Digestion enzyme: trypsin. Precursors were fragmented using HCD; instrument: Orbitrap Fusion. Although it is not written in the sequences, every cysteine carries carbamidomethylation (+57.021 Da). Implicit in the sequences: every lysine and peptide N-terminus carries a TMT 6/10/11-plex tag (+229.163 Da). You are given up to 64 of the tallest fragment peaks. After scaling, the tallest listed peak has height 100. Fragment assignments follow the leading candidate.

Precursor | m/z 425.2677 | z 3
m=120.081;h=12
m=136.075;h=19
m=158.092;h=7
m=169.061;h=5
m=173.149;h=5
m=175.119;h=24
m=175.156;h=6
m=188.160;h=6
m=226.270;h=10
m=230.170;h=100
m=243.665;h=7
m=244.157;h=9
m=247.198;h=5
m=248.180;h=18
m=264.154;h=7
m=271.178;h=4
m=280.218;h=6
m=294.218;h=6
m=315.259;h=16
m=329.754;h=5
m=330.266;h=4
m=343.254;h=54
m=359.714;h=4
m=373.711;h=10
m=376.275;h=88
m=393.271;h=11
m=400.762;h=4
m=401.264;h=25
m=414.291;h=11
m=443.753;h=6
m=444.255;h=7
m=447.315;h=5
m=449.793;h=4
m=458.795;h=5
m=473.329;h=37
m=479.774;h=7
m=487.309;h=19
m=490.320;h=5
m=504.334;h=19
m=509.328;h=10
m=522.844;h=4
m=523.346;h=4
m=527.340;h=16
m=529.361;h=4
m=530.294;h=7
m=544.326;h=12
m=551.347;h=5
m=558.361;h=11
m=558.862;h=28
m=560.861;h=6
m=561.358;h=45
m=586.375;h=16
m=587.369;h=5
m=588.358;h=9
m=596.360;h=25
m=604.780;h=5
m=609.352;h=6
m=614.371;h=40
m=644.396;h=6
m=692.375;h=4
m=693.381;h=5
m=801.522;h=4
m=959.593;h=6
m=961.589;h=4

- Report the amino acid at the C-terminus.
  That is lysine (K).

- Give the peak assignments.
  376.275 -> y1, 504.334 -> y2, 561.358 -> y3, 343.254 -> b1, 527.340 -> b3, 614.371 -> b4, 487.309 -> y2-NH3, 244.157 -> y2-NH3 2+, 544.326 -> y3-NH3, 509.328 -> b3-H2O, 596.360 -> b4-H2O, 315.259 -> a1, 586.375 -> a4, 230.170 -> whole tag

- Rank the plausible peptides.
  1) LPSSVGQK (almost certain)

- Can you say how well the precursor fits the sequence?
  The expected m/z is 425.2675, making the error +0.4 ppm.

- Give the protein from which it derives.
  DNA methyltransferase 1-associated protein 1 (DMAP1, Q9NPF5), residues 329 to 336.